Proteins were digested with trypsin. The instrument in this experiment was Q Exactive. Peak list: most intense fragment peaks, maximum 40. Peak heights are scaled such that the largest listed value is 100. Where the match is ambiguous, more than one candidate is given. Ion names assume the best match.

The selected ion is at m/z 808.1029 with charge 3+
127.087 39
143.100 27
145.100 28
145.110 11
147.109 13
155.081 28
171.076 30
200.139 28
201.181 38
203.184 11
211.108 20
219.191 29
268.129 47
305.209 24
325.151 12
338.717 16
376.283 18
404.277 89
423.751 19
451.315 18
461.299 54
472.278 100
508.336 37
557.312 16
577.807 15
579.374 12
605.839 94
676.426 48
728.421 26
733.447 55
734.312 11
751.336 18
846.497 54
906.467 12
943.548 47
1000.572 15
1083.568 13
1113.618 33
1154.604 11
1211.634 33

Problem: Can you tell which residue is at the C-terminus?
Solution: It is lysine (K).

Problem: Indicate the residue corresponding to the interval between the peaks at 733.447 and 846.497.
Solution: Gap of 113.050 observed, consistent with residue mass 113.048 for proline (P) with oxidation.

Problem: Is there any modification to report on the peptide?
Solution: Yes, the peptide has an iTRAQ 8-plex tag on the N-terminus, oxidation on P13, oxidation on P16 and an iTRAQ 8-plex tag on K21.

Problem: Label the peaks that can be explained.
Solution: [(451.315, "y1"), (508.336, "y2"), (579.374, "y3"), (676.426, "y4"), (338.717, "y4^2+"), (733.447, "y5"), (846.497, "y6"), (423.751, "y6^2+"), (943.548, "y7"), (472.278, "y7^2+"), (1000.572, "y8"), (1113.618, "y9"), (557.312, "y9^2+"), (605.839, "y10^2+"), (127.087, "internal GP-28"), (155.081, "internal GP"), (171.076, "internal P(+15.99)G"), (211.108, "internal PP(+15.99)"), (268.129, "internal GPP(+15.99)"), (325.151, "internal GPP(+15.99)G"), (305.209, "tag ion")]

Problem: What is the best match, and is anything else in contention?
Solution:
- (+304.21)-TGPPGPSGISGPP(+15.99)GPP(+15.99)GPAGK(+304.21) | 0.90

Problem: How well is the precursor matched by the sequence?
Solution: We calculate m/z 808.1111, so the error is -10.1 ppm.